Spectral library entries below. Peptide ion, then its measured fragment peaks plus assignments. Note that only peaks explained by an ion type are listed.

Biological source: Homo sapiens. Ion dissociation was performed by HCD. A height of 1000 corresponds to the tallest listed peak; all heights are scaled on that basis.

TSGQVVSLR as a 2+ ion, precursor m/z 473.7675
(145.061, 59) <internal-SG>
(158.093, 57) <y1-NH3>
(161.093, 368) <a2>
(171.077, 84) <b2-H2O>
(173.129, 27) <internal-SL-CO>
(175.120, 267) <y1>
(183.114, 38) <internal-SL-H2O>
(186.088, 170) <internal-GQ>
(189.087, 299) <b2>
(200.140, 24) <internal-QV-CO>
(201.124, 68) <internal-SL>
(228.099, 113) <b3-H2O>
(228.134, 20) <internal-QV>
(271.177, 68) <y2-NH3>
(273.120, 111) <internal-SGQ>
(285.157, 70) <internal-GQV>
(288.203, 67) <y2>
(342.215, 87) <y6-H2O^2>
(356.160, 34) <b4-H2O>
(358.211, 62) <y3-NH3>
(372.191, 26) <internal-SGQV>
(374.168, 125) <b4>
(375.236, 421) <y3>
(456.297, 45) <y4-H2O>
(457.281, 64) <y4-NH3>
(573.374, 818) <y5>
(684.407, 82) <y6-NH3>
(701.433, 237) <y6>
(741.430, 137) <y7-NH3>
(758.454, 1000) <y7>
(827.479, 34) <y8-H2O>
(828.463, 31) <y8-NH3>
(845.484, 218) <y8>
Estimated probability: 99%

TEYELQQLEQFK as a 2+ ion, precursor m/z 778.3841
(120.081, 68) <imm. F>
(129.102, 81) <y1-H2O>
(130.086, 85) <y1-NH3>
(136.075, 528) <imm. Y>
(147.112, 123) <y1>
(203.102, 676) <a2>
(231.097, 1000) <b2>
(240.097, 41) <internal-EQ-H2O>
(242.150, 90) <internal-LQ>
(257.125, 21) <internal-QQ>
(258.108, 39) <internal-EQ>
(265.117, 238) <internal-EY-CO>
(275.103, 32) <internal-EY-H2O>
(293.113, 487) <internal-EY>
(294.180, 191) <y2>
(353.182, 92) <internal-ELQ-H2O>
(370.208, 78) <internal-LQQ>
(371.193, 132) <internal-ELQ>
(376.151, 36) <b3-H2O>
(394.160, 210) <b3>
(404.229, 96) <y3-H2O>
(405.214, 135) <y3-NH3>
(406.196, 82) <internal-YEL>
(422.239, 190) <y3>
(495.209, 66) <a4>
(499.250, 97) <internal-ELQQ>
(505.194, 25) <b4-H2O>
(523.203, 218) <b4>
(533.271, 79) <y4-H2O>
(551.282, 293) <y4>
(608.291, 23) <a5>
(618.280, 21) <b5-H2O>
(636.286, 40) <b5>
(664.370, 258) <y5>
(774.409, 69) <y6-H2O>
(775.399, 162) <y6-NH3>
(792.423, 325) <y6>
(892.403, 20) <b7>
(902.472, 102) <y7-H2O>
(903.453, 293) <y7-NH3>
(920.482, 359) <y7>
(1016.540, 31) <y8-NH3>
(1033.564, 578) <y8>
(1144.592, 35) <y9-H2O>
(1145.573, 31) <y9-NH3>
(1162.605, 371) <y9>
(1325.671, 448) <y10>
Estimated probability: 99%

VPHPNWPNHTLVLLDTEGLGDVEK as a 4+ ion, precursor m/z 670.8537
(110.072, 202) <imm. H>
(129.103, 251) <y1-H2O>
(130.087, 212) <y1-NH3>
(143.119, 73) <internal-GL-CO>
(147.114, 152) <y1>
(159.093, 54) <imm. W>
(171.114, 56) <internal-GL>
(187.145, 28) <internal-TL-CO>
(197.130, 32) <b2>
(201.125, 64) <internal-LD-CO>
(203.104, 93) <internal-TE-CO>
(212.105, 59) <internal-PN>
(213.089, 58) <internal-TE-H2O>
(215.140, 30) <internal-TL>
(228.136, 29) <internal-GLG>
(229.119, 96) <internal-LD>
(231.099, 55) <internal-TE>
(235.121, 249) <internal-PH>
(258.146, 173) <y2-H2O>
(272.127, 52) <internal-GDV>
(276.157, 136) <y2>
(316.179, 32) <b3-H2O>
(334.190, 136) <b3>
(375.227, 232) <y3>
(490.254, 92) <y4>
(547.276, 801) <y5>
(580.324, 106) <y16^3>
(638.330, 65) <b11-H2O^2>
(647.331, 135) <b11^2>
(660.363, 143) <y6>
(696.869, 125) <b12^2>
(697.366, 150) <b12^2+i>
(717.383, 1000) <y7>
(753.412, 111) <b13^2>
(828.416, 66) <b7>
(846.430, 105) <y8>
(942.470, 29) <b8>
(1044.503, 56) <y10-H2O>
(1059.556, 31) <y19-H2O^2>
Estimated probability: 99%